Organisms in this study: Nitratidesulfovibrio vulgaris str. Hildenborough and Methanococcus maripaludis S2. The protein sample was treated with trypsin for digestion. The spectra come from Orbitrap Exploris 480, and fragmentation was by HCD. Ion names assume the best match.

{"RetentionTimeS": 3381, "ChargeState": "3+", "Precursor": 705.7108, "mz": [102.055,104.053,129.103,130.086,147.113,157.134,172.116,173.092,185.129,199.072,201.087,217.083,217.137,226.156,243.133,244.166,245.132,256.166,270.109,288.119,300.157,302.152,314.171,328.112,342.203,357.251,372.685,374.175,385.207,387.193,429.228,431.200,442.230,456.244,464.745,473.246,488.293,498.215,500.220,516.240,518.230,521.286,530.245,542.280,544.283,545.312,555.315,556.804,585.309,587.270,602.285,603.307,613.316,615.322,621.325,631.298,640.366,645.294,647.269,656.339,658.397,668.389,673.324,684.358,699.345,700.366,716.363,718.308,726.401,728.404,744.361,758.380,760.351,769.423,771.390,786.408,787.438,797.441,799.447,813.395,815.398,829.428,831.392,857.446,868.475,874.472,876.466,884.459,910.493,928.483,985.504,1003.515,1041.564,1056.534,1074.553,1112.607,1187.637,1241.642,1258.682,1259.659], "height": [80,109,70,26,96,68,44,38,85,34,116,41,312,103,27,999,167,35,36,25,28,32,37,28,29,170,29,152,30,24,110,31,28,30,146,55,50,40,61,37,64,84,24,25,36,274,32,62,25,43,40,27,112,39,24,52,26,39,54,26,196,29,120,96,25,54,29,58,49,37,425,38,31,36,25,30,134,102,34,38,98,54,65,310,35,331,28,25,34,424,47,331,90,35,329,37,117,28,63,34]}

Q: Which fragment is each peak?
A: 147.113 (y1 +K), 244.166 (y2 +P), 357.251 (y3 +I), 488.293 (y4 +M), 545.312 (y5 +G), 658.397 (y6 +L), 787.438 (y7 +E), 874.472 (y8 +S), 1003.515 (y9 +E), 1074.553 (y10 +A), 1187.637 (y11 +L), 1258.682 (y12 +A), 245.132 (b2 +ML), 374.175 (b3 +E), 473.246 (b4 +V), 602.285 (b5 +E), 673.324 (b6 +A), 744.361 (b7 +A), 857.446 (b8 +L), 928.483 (b9 +A), 1041.564 (b10 +L), 1112.607 (b11 +A), 1241.642 (b12 +E), 129.103 (y1-H2O), 130.086 (y1-NH3), 226.156 (y2-H2O), 769.423 (y7-H2O), 429.228 (y8-NH3²⁺), 985.504 (y9-H2O), 1056.534 (y10-H2O), 621.325 (y12-NH3²⁺), 217.137 (a2), 716.363 (a7), 157.134 (int AL-CO), 173.092 (int EA-CO), 185.129 (int AL), 199.072 (int ES-H2O), 201.087 (int EA), 217.083 (int ES), 243.133 (int LE), 256.166 (int AAL), 270.109 (int AES-H2O), 288.119 (int AES), 300.157 (int VEA), 302.152 (int LGM), 314.171 (int LAE), 342.203 (int LEV), 385.207 (int EAAL), 431.200 (int ELGM), 102.055 (Imm-E), 104.053 (Imm-M)

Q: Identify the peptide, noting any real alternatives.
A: MLEVEAALALAESELGMIPK
Reliability: 0.99

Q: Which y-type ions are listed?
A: y1, y2, y3, y4, y5, y6, y7, y8, y9, y10, y11 and y12.

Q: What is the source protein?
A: Adenylosuccinate lyase (purB, Q6LYM0, Methanococcus maripaludis), residues 28 to 47.